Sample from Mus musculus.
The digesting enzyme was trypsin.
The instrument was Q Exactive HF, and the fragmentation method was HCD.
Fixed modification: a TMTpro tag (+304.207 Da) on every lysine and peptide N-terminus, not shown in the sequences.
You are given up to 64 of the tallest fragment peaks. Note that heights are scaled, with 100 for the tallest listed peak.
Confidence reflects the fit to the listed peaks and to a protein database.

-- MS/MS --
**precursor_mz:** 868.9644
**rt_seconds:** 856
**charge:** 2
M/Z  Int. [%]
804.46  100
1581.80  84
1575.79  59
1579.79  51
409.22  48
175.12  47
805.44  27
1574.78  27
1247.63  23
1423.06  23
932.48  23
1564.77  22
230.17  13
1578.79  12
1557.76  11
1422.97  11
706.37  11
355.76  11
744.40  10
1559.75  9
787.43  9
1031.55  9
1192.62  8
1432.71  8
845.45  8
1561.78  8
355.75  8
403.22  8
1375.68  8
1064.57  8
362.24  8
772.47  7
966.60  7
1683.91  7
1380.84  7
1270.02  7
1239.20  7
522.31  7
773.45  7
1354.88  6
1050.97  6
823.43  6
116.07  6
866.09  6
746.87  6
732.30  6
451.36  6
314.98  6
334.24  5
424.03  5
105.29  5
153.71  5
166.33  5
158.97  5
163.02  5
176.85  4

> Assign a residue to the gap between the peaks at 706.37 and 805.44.
The gap is 99.07, which matches valine (V), residue mass 99.07.

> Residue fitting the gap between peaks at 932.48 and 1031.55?
A residue mass of 99.07, that of valine (V), matches the observed gap of 99.07.

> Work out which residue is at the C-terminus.
R (arginine).

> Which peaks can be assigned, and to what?
175.12: y1, 744.40: y6, 845.45: y7, 932.48: y8, 1031.55: y9, 1247.63: y11, 1375.68: y12, 362.24: b1, 706.37: b4, 805.44: b5, 1064.57: b8, 1192.62: b9, 787.43: b5-H2O, 334.24: a1

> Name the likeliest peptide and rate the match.
GQSEVSTAQLQER - 99%

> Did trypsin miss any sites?
Zero missed sites.

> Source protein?
Growth arrest-specific protein 6 (Gas6, Q61592), residues 591 to 603.